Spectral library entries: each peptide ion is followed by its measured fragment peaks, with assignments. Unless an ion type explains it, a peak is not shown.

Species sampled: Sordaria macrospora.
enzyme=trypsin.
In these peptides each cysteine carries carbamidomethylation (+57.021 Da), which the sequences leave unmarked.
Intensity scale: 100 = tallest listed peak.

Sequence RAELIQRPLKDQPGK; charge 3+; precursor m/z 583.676
129.102 | 7 = y_1-18
130.087 | 2 = y_1-17
147.113 | 3 = y_1
186.124 | 1 = y_2-18
204.134 | 3 = y_2
283.175 | 2 = b_5-18^2
301.187 | 13 = y_3
357.189 | 1 = b_3
411.234 | 3 = y_4-18
412.219 | 5 = y_4-17
429.246 | 2 = y_4
470.271 | 2 = b_4
539.329 | 2 = b_9^2
578.002 | 4 = precursor-17^3
651.889 | 3 = b_11-18^2
801.959 | 5 = b_14^2
867.512 | 7 = b_7
882.505 | 3 = y_8
1205.747 | 2 = b_10
1303.750 | 5 = b_11-17
1320.773 | 38 = b_11
1420.837 | 5 = a_12
1431.807 | 3 = b_12-17
1448.833 | 24 = b_12
1602.914 | 1 = b_14
1749.010 | 100 = precursor
Probability correct: 0.99